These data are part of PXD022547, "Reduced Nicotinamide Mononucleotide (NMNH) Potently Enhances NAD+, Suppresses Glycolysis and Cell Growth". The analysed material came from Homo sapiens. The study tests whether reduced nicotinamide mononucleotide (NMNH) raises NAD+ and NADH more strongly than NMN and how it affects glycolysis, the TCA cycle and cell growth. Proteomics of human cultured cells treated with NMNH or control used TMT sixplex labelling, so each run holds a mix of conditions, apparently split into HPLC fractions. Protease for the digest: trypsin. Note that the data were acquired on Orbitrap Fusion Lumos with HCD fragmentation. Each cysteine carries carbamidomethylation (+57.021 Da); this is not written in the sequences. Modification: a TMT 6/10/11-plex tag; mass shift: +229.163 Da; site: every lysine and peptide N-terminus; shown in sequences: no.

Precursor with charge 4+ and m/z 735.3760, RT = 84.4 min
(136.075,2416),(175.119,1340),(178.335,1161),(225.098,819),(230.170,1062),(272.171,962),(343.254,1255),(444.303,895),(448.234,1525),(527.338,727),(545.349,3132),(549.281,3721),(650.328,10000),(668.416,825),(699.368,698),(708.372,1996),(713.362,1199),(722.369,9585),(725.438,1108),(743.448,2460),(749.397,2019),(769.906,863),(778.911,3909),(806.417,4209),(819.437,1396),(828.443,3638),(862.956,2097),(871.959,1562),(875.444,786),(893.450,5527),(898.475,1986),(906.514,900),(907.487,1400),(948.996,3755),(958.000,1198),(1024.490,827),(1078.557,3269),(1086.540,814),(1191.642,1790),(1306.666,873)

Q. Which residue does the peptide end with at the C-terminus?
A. It is arginine (R).

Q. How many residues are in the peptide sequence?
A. Its length is 25 residues.

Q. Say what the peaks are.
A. 175.119: y1, 448.234: y3, 549.281: y4, 650.328: y5, 749.397: y6, 806.417: y7, 893.450: y8, 1024.490: y9, 343.254: b1, 444.303: b2, 545.349: b3, 743.448: b5, 906.514: b6, 1078.557: b8, 1191.642: b9, 1306.666: b10, 722.369: b11(2+), 778.911: b12(2+), 828.443: b13(2+), 871.959: b14(2+), 907.487: b15(2+), 958.000: b16(2+), 875.444: y8-18, 527.338: b3-18, 725.438: b5-18, 713.362: b11-18(2+), 769.906: b12-18(2+), 819.437: b13-18(2+), 862.956: b14-18(2+), 898.475: b15-18(2+), 948.996: b16-18(2+), 1086.540: b19-18(2+), 136.075: Y immonium, 230.170: tag ion

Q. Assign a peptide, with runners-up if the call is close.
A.
- LTTPTYGDLN(deam)HLVSATMSGVTTCLR (98%)

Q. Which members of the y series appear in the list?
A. y1, y3, y4, y5, y6, y7, y8 and y9.

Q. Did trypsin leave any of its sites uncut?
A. Missed sites: 0.